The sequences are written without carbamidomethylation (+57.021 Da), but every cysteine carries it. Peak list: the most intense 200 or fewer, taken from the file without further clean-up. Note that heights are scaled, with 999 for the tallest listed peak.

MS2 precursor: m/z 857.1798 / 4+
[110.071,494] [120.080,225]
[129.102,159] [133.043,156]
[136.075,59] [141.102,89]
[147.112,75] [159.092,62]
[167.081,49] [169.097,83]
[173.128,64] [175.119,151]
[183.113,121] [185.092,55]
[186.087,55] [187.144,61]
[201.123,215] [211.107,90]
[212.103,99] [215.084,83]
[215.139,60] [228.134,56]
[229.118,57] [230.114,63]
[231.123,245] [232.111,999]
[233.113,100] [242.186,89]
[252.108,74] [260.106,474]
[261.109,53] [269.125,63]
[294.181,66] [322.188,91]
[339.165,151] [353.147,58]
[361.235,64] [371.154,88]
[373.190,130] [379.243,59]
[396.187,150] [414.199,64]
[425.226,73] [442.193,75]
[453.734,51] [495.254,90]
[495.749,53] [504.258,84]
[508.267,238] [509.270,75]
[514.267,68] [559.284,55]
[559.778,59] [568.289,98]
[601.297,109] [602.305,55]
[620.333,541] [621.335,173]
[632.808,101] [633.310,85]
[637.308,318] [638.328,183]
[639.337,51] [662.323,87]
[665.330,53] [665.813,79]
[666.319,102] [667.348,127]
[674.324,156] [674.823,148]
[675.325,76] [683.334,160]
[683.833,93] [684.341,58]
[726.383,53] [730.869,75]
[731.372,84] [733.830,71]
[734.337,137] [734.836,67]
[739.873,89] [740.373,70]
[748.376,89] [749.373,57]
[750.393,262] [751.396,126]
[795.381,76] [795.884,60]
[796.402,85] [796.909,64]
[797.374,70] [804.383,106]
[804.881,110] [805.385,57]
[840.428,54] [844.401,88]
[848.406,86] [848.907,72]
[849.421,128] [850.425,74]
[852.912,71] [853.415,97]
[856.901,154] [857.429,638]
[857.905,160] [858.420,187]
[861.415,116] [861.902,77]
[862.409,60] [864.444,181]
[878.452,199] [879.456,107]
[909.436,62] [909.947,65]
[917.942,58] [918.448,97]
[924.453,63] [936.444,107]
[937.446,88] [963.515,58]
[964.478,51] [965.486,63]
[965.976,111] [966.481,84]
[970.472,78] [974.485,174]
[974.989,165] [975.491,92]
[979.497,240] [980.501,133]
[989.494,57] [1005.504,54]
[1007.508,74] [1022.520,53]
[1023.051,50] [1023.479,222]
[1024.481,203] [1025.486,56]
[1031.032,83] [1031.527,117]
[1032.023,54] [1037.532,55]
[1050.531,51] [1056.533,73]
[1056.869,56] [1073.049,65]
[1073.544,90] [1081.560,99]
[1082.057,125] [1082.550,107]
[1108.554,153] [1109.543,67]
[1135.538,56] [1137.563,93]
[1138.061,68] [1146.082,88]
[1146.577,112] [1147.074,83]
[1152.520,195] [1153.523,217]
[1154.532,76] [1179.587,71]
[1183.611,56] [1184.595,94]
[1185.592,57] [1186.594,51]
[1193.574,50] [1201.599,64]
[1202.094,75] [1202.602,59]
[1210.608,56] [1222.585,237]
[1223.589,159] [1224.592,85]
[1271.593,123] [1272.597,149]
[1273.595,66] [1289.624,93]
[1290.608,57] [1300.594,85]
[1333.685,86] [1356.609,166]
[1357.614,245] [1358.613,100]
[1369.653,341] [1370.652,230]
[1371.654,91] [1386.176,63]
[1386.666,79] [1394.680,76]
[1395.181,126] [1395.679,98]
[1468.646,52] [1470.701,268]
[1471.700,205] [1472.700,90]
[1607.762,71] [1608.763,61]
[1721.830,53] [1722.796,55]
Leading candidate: CVIKHPNGTQETILLNHTFNETQIEWFR
Estimated confidence: near certain
Modified residues: only the fixed ones | Elemental formula: C153H233N43O45S | Monoisotopic mass: 3424.6986 Da | Precursor error: -2.5 ppm | From protein: Aconitate hydratase, mitochondrial (Aco2, Q99KI0) | Location: 740-767 | Precursor neutral mass: 3424.690 Da | Residues whose order the peaks leave open: C1-V2, K4-H5, P6-N7
Peak identities:
* 175.119 = y1 +R
* 322.188 = y2 +F
* 508.267 = y3 +W
* 637.308 = y4 +E
* 750.393 = y5 +I
* 878.452 = y6 +Q
* 979.497 = y7 +T
* 1108.554 = y8 +E
* 1222.585 = y9 +N
* 1369.653 = y10 +F
* 1470.701 = y11 +T
* 1607.762 = y12 +H
* 804.383 = y12 2+
* 861.415 = y13 2+ +N
* 917.942 = y14 2+ +L
* 974.485 = y15 2+ +L
* 1031.032 = y16 2+ +I
* 1081.560 = y17 2+ +T
* 1146.082 = y18 2+ +E
* 1394.680 = y23 2+
* 260.106 = b2 +CV
* 373.190 = b3 +I
* 425.226 = b7 2+
* 453.734 = b8 2+ +G
* 1007.508 = b9 +T
* 504.258 = b9 2+
* 568.289 = b10 2+ +Q
* 632.808 = b11 2+ +E
* 683.334 = b12 2+ +T
* 739.873 = b13 2+ +I
* 795.381 = y12-H2O 2+
* 909.436 = y14-NH3 2+
* 965.486 = y15-H2O 2+
* 965.976 = y15-NH3 2+
* 1022.520 = y16-NH3 2+
* 1073.049 = y17-NH3 2+
* 1137.563 = y18-NH3 2+
* 1201.599 = y19-NH3 2+
* 620.333 = b5-H2O
* 989.494 = b9-H2O
* 495.254 = b9-H2O 2+
* 495.749 = b9-NH3 2+
* 559.284 = b10-H2O 2+
* 559.778 = b10-NH3 2+
* 674.324 = b12-H2O 2+
* 730.869 = b13-H2O 2+
* 133.043 = a1
* 232.111 = a2
* 187.144 = internal TI-CO
* 212.103 = internal PN
* 215.139 = internal TI
* 228.134 = internal LN
* 230.114 = internal TQ
* 242.186 = internal IK
* 252.108 = internal NH
* 269.125 = internal PNG
* 379.243 = internal IKH
* 110.071 = Imm-H
* 120.080 = Imm-F
* 159.092 = Imm-W
* 233.113 = a2 isotope
* 261.109 = b2 isotope
* 509.270 = y3 isotope
* 621.335 = b5-H2O isotope
* 633.310 = b11 2+ isotope
* 674.823 = b12-H2O 2+ isotope
* 675.325 = b12-H2O 2+ 2nd isotope
* 683.833 = b12 2+ isotope
* 684.341 = b12 2+ 2nd isotope
* 731.372 = b13-H2O 2+ isotope
* 740.373 = b13 2+ isotope
* 751.396 = y5 isotope
* 795.884 = y12-H2O 2+ isotope
* 804.881 = y12 2+ isotope
* 805.385 = y12 2+ 2nd isotope
* 879.456 = y6 isotope
* 918.448 = y14 2+ isotope
* 966.481 = y15-NH3 2+ isotope
* 974.989 = y15 2+ isotope
* 975.491 = y15 2+ 2nd isotope
* 980.501 = y7 isotope
* 1031.527 = y16 2+ isotope
* 1032.023 = y16 2+ 2nd isotope
* 1073.544 = y17-NH3 2+ isotope
* 1082.057 = y17 2+ isotope
* 1082.550 = y17 2+ 2nd isotope
* 1138.061 = y18-NH3 2+ isotope
* 1146.577 = y18 2+ isotope
* 1147.074 = y18 2+ 2nd isotope
* 1202.094 = y19-NH3 2+ isotope
* 1202.602 = y19-NH3 2+ 2nd isotope
* 1223.589 = y9 isotope
* 1224.592 = y9 2nd isotope
* 1370.652 = y10 isotope
* 1371.654 = y10 2nd isotope
* 1395.181 = y23 2+ isotope
* 1395.679 = y23 2+ 2nd isotope
* 1471.700 = y11 isotope
* 1472.700 = y11 2nd isotope
* 1608.763 = y12 isotope
Likely co-fragmented peptide: EVQGFESSTFSGYFK, 2+, precursor 856.89. Ions: y1 147.112, b2 229.118, y2 294.181, b4 414.199, y4 514.267, y5 601.297, y8 936.444, y9 1023.479, y10 1152.520, y12 1356.609

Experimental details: The sample analysed here came from Mus musculus. Digestion enzyme: trypsin. Fragmentation was carried out by HCD, with Orbitrap Exploris 480 as the instrument.